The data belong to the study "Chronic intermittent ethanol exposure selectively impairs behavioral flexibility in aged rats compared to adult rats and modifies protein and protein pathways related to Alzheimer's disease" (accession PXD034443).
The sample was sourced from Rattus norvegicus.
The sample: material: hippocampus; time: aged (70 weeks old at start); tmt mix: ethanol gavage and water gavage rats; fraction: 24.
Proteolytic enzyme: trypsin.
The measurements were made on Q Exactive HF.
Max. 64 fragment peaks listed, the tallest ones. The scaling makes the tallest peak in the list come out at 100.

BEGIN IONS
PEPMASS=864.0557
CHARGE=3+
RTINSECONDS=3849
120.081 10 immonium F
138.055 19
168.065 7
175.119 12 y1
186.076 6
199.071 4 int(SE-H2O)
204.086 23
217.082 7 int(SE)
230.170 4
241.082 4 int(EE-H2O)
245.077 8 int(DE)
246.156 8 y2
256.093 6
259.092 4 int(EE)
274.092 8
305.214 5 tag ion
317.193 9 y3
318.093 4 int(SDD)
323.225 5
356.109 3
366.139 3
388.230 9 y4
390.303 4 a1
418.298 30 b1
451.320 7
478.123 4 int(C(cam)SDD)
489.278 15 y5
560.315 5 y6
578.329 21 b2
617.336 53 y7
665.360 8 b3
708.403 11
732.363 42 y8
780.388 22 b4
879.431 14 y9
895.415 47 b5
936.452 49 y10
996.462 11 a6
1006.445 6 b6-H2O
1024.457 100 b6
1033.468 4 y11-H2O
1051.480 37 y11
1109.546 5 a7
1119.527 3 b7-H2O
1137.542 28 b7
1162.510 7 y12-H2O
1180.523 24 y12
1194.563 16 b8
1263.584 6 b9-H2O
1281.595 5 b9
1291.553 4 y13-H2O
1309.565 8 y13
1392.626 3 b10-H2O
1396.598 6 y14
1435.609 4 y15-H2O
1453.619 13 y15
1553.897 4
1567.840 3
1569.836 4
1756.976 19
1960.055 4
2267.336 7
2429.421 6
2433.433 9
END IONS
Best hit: (tmtpro)-IC(cam)SDDELGSEEDGFDGATAAAR
Chance of being right: 99%
Modifications: a TMTpro tag on the N-terminus and carbamidomethylation on C2
Elemental formula: C99[13C]7H165N27[15N]2O44S
Share of listed intensity explained: 81%
Bonds covered: 21 of 21
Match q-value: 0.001
Source protein: Protein phosphatase 3 catalytic subunit alpha (Ppp3ca, P63329)
Residues: 371-392
Organism: Rattus norvegicus
Peptide ends: one end was not made by the enzyme
Order not fixed by the main ion series: none